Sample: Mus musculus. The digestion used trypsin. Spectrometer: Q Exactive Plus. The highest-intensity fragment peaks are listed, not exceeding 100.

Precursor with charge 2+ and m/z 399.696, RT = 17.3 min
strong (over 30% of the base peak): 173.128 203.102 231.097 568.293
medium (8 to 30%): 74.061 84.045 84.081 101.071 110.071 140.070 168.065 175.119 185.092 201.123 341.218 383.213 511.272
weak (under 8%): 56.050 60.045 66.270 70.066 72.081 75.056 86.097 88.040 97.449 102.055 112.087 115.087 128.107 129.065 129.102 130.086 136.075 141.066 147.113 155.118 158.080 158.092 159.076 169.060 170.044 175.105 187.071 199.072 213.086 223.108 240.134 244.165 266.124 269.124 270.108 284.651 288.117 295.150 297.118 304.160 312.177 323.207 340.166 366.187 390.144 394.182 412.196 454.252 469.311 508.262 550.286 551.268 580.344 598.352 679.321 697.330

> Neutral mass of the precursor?
Multiplying (m/z − 1.00728) by 2 gives a neutral mass of 797.377 Da.

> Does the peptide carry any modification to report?
No modifications to list.

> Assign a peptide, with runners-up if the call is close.
TEGGAAHR (0.99)

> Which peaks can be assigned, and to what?
a1 74.061
imm E-H2O 84.045
GA-CO internal 101.071
imm E 102.055
imm H 110.071
imm R-NH3 112.087
GA internal 129.065
y1-NH3 158.092
EG-CO internal 159.076
EG-H2O internal 169.060
y1 175.119
EG internal 187.071
a2 203.102
b2-H2O 213.086
b2 231.097
b3-H2O 270.108
y6++ 284.651
b3 288.117
y2-NH3 295.150
y2 312.177
y7-H2O++ 340.166
y3-NH3 366.187
y3 383.213
y4 454.252
y5 511.272
y6-NH3 551.268
y6 568.293
y7-H2O 679.321
y7 697.330

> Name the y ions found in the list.
y1, y2, y3, y4, y5, y6 and y7.

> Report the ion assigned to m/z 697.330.
The ion observed at m/z 697.330 is y7. It represents the last 7 residues (EGGAAHR), charge 1+.

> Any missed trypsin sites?
None present.